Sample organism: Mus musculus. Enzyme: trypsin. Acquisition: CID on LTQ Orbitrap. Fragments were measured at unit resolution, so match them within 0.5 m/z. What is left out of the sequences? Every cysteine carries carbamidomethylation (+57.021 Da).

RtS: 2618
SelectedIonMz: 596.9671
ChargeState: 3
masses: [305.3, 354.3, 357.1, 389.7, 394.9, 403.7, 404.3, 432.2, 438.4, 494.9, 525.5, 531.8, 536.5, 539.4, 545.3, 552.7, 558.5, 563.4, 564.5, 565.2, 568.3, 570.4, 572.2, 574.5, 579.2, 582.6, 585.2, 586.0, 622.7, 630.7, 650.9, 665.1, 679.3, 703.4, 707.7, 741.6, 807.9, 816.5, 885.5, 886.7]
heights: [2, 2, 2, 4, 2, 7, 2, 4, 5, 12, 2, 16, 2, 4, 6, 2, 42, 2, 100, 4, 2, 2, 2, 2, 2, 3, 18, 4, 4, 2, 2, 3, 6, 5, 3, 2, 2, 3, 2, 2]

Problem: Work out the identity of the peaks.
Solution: [(432.2, "y4"), (703.4, "y7"), (816.5, "y8"), (403.7, "b6²⁺"), (622.7, "b10²⁺"), (707.7, "b12²⁺"), (885.5, "y9-H3PO4"), (438.4, "b7-H3PO4²⁺"), (494.9, "b8-H3PO4²⁺"), (585.2, "b9-H2O²⁺ or y6-NH3"), (564.5, "precursor-H3PO4³⁺")]

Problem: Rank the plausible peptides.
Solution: RRLS[Phospho]NVS[Phospho]LTGLGTVR (prob. 0.98)

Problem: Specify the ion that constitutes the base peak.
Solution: Ion: precursor-H3PO4³⁺. m/z: 564.5. Corresponds to the whole peptide after loss of phosphoric acid.

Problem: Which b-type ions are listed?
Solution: b6, b10 and b12.